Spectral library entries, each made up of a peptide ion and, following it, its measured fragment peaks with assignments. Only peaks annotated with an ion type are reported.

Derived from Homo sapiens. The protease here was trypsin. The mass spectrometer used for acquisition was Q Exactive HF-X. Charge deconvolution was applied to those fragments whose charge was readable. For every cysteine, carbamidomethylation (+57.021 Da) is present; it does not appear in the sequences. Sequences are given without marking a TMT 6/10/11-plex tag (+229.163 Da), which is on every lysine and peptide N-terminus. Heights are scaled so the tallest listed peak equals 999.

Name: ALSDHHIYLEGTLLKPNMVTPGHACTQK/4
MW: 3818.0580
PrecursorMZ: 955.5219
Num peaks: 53
110.072 878 imm(H)
209.104 31 int HA
212.104 37 int PN
223.156 66 int HI-28
230.171 462 intact tag
251.151 51 int HI
275.126 65 int HH
292.141 41 int PGH
301.208 61 b1
343.145 40 int PNM
363.179 31 int PGHA
376.277 131 y1
414.292 51 b2
471.351 34 int LK
504.336 93 y2
605.385 111 y3
616.353 614 b4
725.417 114 a5
735.401 41 b5-18
753.412 795 b5
765.415 237 y4
836.453 257 y5
862.476 339 a6
872.460 87 b6-18
890.471 999 b6
973.513 133 y6
975.561 137 a7
985.546 51 b7-18
1003.555 480 b7
1030.533 92 y7
1127.586 579 y8
1138.625 67 a8
1148.610 31 b27^3
1166.620 315 b8
1228.635 151 y9
1279.704 120 b9
1408.749 95 b10
1465.769 44 b11
1548.807 116 b12-18
1661.895 33 b13-18
1669.839 225 y13
1792.986 31 b14
2027.100 74 y14
2140.186 47 y15
2150.247 207 b15
2411.339 102 y18
2492.380 43 b18
2540.381 61 y19
2591.451 40 b19
2653.448 62 y20
2816.522 125 y21
2929.608 30 y22
3819.076 43 parent
Certainty: near certain